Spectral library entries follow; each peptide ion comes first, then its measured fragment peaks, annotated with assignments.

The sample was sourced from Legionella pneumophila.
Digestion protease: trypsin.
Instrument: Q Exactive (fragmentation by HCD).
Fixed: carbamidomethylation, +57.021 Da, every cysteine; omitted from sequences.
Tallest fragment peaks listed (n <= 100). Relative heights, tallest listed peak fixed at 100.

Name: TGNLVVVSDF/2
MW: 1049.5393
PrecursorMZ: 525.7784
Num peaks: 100
101.060 4
109.065 4
110.072 19
113.060 4
115.076 6
120.081 78 immonium F
123.081 9
125.060 3
129.103 5
130.065 4
130.087 3
131.082 3 a2
132.102 6
136.076 22
137.096 3
139.076 6
147.113 4
153.091 3
157.061 10
159.077 4 b2
159.092 5
159.113 3
165.055 18
166.087 88 y1
169.086 6
169.098 3
171.150 12
175.072 12
182.082 32
183.102 3
185.129 7
187.108 8
187.145 8
193.086 3
197.129 4
198.076 3
199.145 14
201.124 6
203.067 35
209.118 4
213.160 5
214.119 6
215.139 6
221.092 5
228.135 7
229.119 3
229.155 41
233.165 9
234.169 9
235.108 7
239.128 3
245.093 19
246.077 6
251.128 5
253.094 3
263.103 7 y2-H2O
263.139 69
264.143 100
273.120 28 b3
281.114 37 y2
284.124 7 int VSD-H2O
285.156 8 int GNL
286.177 3 int VVS
295.166 3
302.135 8 int VSD
302.365 12
304.130 4
311.149 7
311.160 3
327.167 7
327.203 4 int NLV
339.203 4
350.135 5 y3-H2O
358.209 11 a4
367.198 4
368.146 14 y3
372.189 5
384.225 3 int GNLV
386.204 24 b4
397.246 4
401.204 4 int VVSD
412.256 3
440.251 20
442.230 5
454.231 3
457.278 9 a5
467.189 3
467.215 5 y4
467.263 5 b5-H2O
468.246 16 b5-NH3
485.273 21 b5
538.288 3
539.319 11
549.304 3
556.347 3 a6
566.330 4 b6-H2O
567.315 12 b6-NH3
584.342 15 b6
683.409 3 b7
771.389 3
Confidence in the match: 99%

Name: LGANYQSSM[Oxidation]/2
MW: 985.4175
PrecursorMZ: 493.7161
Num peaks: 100
101.071 5 immonium Q
102.055 4 y1-CH4SO
110.072 6
114.092 3
120.081 3
129.066 5
129.102 11
136.076 13 immonium Y
141.066 7
142.061 2
143.081 3
143.118 28 a2
147.113 4
149.027 7
158.092 4
159.076 4
159.113 59
161.092 3
166.053 100 y1
169.061 6
171.076 10
171.113 46 b2
173.128 26
175.087 3
175.119 10
181.097 3
186.087 18
187.108 34
189.087 12 y2-CH4SO
197.128 5
201.123 8
212.760 3
212.767 13
212.772 3
216.098 3
235.075 9 y2-H2O
235.108 20
240.134 5
242.150 9 b3
243.109 9 int GAN
250.118 5
253.085 40 y2
258.108 2
258.145 12
263.102 15
278.113 5
284.171 3
292.129 7
302.358 5
302.369 6
303.177 3
304.096 12
305.079 2
307.684 12
311.171 8
322.106 8 y3-H2O
327.166 5
328.197 3 a4
334.139 3
339.166 2 b4-NH3
340.117 22 y3
345.224 4
349.150 3 int ANY
356.193 10 b4
361.150 3
378.177 5
380.192 3
389.145 3
390.703 3
398.202 4
406.172 11 int NYQ
415.127 3
416.260 4
450.165 9 y4-H2O
451.150 5 y4-NH3
468.176 3 y4
474.234 10
491.261 5 a5
502.230 5 b5-NH3
517.204 4
517.309 6
519.218 4
519.256 9 b5
536.282 4
571.319 12
596.352 4
614.362 56
628.341 25
630.287 8 b6-NH3
647.315 2 b6
728.405 16
729.383 9
744.414 3
780.401 4
784.429 3
785.434 11
798.410 2
799.442 40
816.421 38
887.458 14
Confidence in the match: 99%

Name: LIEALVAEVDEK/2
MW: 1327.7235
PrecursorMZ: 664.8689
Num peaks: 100
101.071 2
102.055 3 immonium E
110.072 5
115.076 3
120.081 10
123.081 2
129.102 10 y1-H2O
130.065 2
130.086 3 y1-NH3
132.102 3
136.076 6
143.118 3 int VA-CO
147.113 5 y1
157.134 4 int AL-CO
159.092 6
166.086 4
169.086 3
171.113 2 int VA
173.092 3 int EA-CO
173.128 4
182.081 3
183.076 3 int EA-H2O
183.149 2
185.128 10 int AL
185.165 4 int LV-CO
187.144 2
188.071 6
199.180 100 a2
200.103 6
201.087 10 int EA
201.123 4 int EV-CO
205.097 6
212.873 7
213.160 3 int LV
215.139 6 int IE-CO
227.103 2
227.175 44 b2
228.134 2
229.118 2 int EV
239.175 2
240.134 3
243.134 7 int IE
249.123 2
258.145 7 y2-H2O
263.139 2
267.134 9
268.166 2
276.155 11 y2
283.139 3
284.197 9 int ALV
296.160 4 int IEA-H2O
300.155 5 int VAE
301.150 2
302.360 4
314.171 18 int IEA
328.223 4 a3
344.145 3 int EVD
355.197 3
356.218 14 b3
367.234 4
382.208 2
385.244 2
391.182 12 y3
395.229 5
399.260 4 a4
405.224 2
406.765 2
413.239 7 int EALV
415.182 3 int AEVD
427.255 21 b4
466.266 2
475.291 3
484.276 4
490.251 14 y4
512.344 3 a5
514.251 3
526.323 4
536.271 5
540.339 4 b5
544.225 3
593.341 9
601.283 2 y5-H2O
613.319 4
619.294 11 y5
627.335 2
690.331 39 y6
780.392 2
781.397 2
789.399 38 y7
818.452 5
827.414 2
902.483 20 y8
928.464 3
973.520 21 y9
1009.502 2
1010.506 2
1084.553 6 y10-H2O
1102.563 43 y10
1128.582 3
1215.646 2 y11
Confidence in the match: 99%

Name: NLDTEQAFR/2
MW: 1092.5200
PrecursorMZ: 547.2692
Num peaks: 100
101.072 5 immonium Q
102.056 3 immonium E
110.072 7
115.087 2
116.071 2
117.103 17
120.057 4
120.081 9 immonium F
129.066 2
129.103 10
130.087 3
136.076 15
138.092 3
141.066 2
141.102 5
143.118 5
147.077 2
147.113 6
155.082 2
155.118 13
158.093 3 y1-NH3
159.092 8
165.055 3
166.054 3
166.087 3
169.098 2
171.113 2
171.150 15
173.093 2
173.129 6
175.119 15 y1
182.082 7
183.113 23
183.150 3
185.092 2
185.129 2
187.072 2
188.071 3
189.087 3 int DT-CO
194.082 2
197.129 3
199.108 2
199.145 7
200.140 100 a2
201.124 15 int LD-CO
205.098 9
211.108 28 b2-NH3
212.798 3
212.805 4
214.119 4
215.139 3
217.082 4 int DT
220.134 3
226.083 3
228.135 72 b2
229.119 5 int LD
229.155 3
230.114 2
235.144 3
244.093 13
263.106 19
263.139 2
274.119 2
284.124 3
302.114 5
302.368 3
309.108 3
311.135 2
320.125 25
322.188 7 y2
325.151 2 b3-H2O
326.135 8 b3-NH3
333.193 4
334.196 6
343.162 24 b3
389.194 2
393.225 10 y3
401.203 2
412.183 2
430.173 6
431.157 3
448.183 4
448.240 2
486.234 2
495.238 2
504.258 3 y4-NH3
521.284 18 y4
530.225 2
530.281 2
559.357 2
565.274 2
567.245 3
630.395 2
632.315 2 y5-H2O
650.327 14 y5
751.375 39 y6
848.392 10 y7-H2O
866.402 98 y7
979.487 3 y8
989.471 22
Confidence in the match: 99%

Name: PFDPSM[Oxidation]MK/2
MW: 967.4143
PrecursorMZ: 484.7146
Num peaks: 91
101.071 2
104.053 2 immonium M
110.072 6
120.081 19 immonium F
129.066 1
129.102 10 y1-H2O
130.086 4 y1-NH3
136.076 4
147.113 9 y1
156.077 4
169.133 3
173.128 27
175.119 4
176.107 4
182.081 2
183.149 11
185.092 2 int PS
185.165 4
197.128 3
199.108 2
201.123 8
209.092 1
211.144 4
213.160 1
213.684 8
213.690 2
215.139 1
217.133 90 a2
221.128 6
227.102 2
231.112 3
235.107 2 int FD-CO
244.165 5
245.128 20 b2
249.123 3
263.102 3 int FD
268.129 1
278.153 6 y2
284.171 1
288.170 3
302.359 6
302.370 3
305.140 2 y5(2+)
314.116 3 int PSM[Oxidation]-H2O
332.127 6 int PSM[Oxidation]
360.155 33 b3
361.191 4 y3-CH4SO
379.195 5
399.169 2
410.239 2
425.188 7 y3
428.250 4
429.143 3
434.742 5
447.154 3 int DPSM[Oxidation]
448.222 3 y4-CH4SO
452.715 3 precursor-CH4SO(2+)
463.168 5 int PSM[Oxidation]M
502.196 1
512.221 7 y4
526.229 2 b5-H2O
527.264 4
531.289 6
533.267 2
534.271 2
545.275 66 y5-CH4SO
591.262 7 y5-H2O
594.222 1
604.305 2
605.309 6
609.273 100 y5
609.303 1
626.326 1
642.292 2
658.340 14
660.302 21 y6-CH4SO
660.331 2
682.321 1
691.277 1 b6
706.290 2 y6-H2O
718.391 5
719.394 10
724.300 26 y6
725.265 1
757.384 7
767.393 7
771.425 8
807.370 19 y7-CH4SO
820.442 4
868.478 4
871.369 22 y7
Confidence in the match: 98%